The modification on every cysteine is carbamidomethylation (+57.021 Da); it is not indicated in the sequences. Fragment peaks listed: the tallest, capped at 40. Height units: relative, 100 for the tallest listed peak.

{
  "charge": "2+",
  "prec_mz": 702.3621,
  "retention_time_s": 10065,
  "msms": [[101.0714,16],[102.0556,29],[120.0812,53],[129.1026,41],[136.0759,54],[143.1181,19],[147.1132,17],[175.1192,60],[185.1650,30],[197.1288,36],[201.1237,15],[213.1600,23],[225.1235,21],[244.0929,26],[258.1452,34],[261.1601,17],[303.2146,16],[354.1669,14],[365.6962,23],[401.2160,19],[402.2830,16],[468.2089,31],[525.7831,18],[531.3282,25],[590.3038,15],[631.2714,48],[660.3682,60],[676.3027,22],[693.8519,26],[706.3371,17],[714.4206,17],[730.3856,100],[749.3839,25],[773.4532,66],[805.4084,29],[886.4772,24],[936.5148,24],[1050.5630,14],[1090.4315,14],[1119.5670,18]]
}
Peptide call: (-17.03)-QIENYLEEVKR
ID confidence: 99%
Next best: none found
Modifications: cyclisation to pyroglutamate on the N-terminus | Formula: C62H98N16O21 | Calculated mass: 1402.7092 Da | Precursor mass error: +0.3 ppm | Neutral mass: 1402.710 Da | Order taken from the database: Q1-I2
Interpreted peaks: y6 at 773.4532, y1 at 175.1192, y5 at 660.3682, Imm-Y at 136.0759, b5 at 631.2714, a2 at 197.1288, b4 at 468.2089, Imm-E at 102.0556, int. EN at 244.0929, precursor-NH3++ at 693.8519, y4 at 531.3282, y7 at 936.5148, b2 at 225.1235, y8++ at 525.7831, y2 at 303.2146, Imm-Q at 101.0714, y3 at 402.2830, y9++ at 590.3038, b3 at 354.1669, y8 at 1050.5630

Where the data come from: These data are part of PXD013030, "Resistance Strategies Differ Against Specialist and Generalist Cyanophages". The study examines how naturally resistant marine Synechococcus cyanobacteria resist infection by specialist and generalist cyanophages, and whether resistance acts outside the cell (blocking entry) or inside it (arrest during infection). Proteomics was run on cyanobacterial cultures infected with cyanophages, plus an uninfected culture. Enzyme: trypsin. Fragmentation by HCD; spectra measured on Q Exactive.